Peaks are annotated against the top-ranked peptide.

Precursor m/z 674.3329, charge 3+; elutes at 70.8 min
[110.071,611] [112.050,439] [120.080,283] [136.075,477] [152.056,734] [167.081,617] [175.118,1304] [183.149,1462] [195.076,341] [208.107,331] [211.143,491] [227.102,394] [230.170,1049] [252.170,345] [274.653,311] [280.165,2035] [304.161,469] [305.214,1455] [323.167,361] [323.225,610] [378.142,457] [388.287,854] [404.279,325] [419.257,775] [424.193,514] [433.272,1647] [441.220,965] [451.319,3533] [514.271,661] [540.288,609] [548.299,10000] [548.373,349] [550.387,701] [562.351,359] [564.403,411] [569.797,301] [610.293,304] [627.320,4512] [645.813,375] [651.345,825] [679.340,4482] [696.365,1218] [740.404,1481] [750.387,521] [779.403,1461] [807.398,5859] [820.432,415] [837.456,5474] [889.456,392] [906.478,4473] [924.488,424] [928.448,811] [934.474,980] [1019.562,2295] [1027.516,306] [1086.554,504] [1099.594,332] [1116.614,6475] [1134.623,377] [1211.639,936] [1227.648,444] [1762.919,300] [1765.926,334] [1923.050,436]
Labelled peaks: 175.118: y1 +R, 304.161: y2 +E, 441.220: y3 +H, 540.288: y4 +V, 627.320: y5 +S, 740.404: y6 +I, 837.456: y7 +P, 433.272: b1 +(tmtpro)-Q, 548.299: b2 +D, 679.340: b3 +M, 807.398: b4 +Q, 424.193: y3-NH3, 610.293: y5-NH3, 820.432: y7-NH3, 906.478: y8-H3PO4, 1019.562: y9-H3PO4, 1116.614: y10-H3PO4, 1086.554: b7-H3PO4, 651.345: a3, 779.403: a4, 183.149: internal-PL-CO, 211.143: internal-PL, 378.142: internal-PLS(ph), 110.071: imm H, 305.214: tag ion
Matches:
1) (tmtpro)-QDMQPLS(ph)PISVHER (0.99)
Formula: C77[13C]7H139N22[15N]2O29PS
Monoisotopic mass: 2019.9774 Da
Error: -0.2 ppm
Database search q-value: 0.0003
Protein's organism: Mus musculus
Order taken from the database: P5-S7

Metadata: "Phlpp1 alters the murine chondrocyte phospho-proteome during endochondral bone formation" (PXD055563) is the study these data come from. The sample material stems from Mus musculus. The sample: material: chondrocytes; extract: phosphopeptide enriched (Fe-NTA); fraction: 02. Proteolysis was carried out with trypsin. Source instrument: Orbitrap Fusion Lumos.